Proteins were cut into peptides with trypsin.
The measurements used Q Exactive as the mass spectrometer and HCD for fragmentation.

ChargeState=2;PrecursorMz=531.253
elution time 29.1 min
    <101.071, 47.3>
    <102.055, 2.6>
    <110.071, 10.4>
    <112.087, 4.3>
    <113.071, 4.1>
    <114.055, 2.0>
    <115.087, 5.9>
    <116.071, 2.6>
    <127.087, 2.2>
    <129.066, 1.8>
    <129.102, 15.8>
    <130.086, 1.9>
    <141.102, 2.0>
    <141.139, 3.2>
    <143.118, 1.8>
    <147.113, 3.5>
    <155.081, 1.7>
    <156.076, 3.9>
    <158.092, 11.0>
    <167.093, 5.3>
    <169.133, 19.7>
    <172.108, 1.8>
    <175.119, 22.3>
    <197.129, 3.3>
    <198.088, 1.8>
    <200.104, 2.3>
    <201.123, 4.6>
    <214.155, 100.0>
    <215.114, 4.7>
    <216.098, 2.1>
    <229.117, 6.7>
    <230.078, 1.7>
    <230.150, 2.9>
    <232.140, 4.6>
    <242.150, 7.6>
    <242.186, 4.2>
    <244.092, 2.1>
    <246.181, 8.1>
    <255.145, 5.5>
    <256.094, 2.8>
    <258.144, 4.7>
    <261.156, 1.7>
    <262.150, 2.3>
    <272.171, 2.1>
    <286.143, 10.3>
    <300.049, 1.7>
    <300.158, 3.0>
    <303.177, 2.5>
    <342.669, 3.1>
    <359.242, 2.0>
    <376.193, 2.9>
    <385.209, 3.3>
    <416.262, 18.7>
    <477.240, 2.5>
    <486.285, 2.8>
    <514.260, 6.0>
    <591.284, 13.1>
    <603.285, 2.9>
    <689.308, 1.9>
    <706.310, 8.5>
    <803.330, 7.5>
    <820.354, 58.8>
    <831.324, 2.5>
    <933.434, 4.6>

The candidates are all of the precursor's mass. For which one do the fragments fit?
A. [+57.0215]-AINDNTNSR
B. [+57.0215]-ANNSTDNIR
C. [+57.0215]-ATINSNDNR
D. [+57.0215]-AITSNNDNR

Answer: A

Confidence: good, 85%
Assigned peaks:
101.071 a(1)
112.087 immonium R-NH3
129.066 b(1)
158.092 y(1)-NH3
175.119 y(1)
198.088 internal NT-H2O
214.155 a(2)
216.098 internal NT
230.078 internal ND
242.150 b(2)
262.150 y(2)
376.193 y(3)
477.240 y(4)
591.284 y(5)
706.310 y(6)
803.330 y(7)-NH3
820.354 y(7)
933.434 y(8)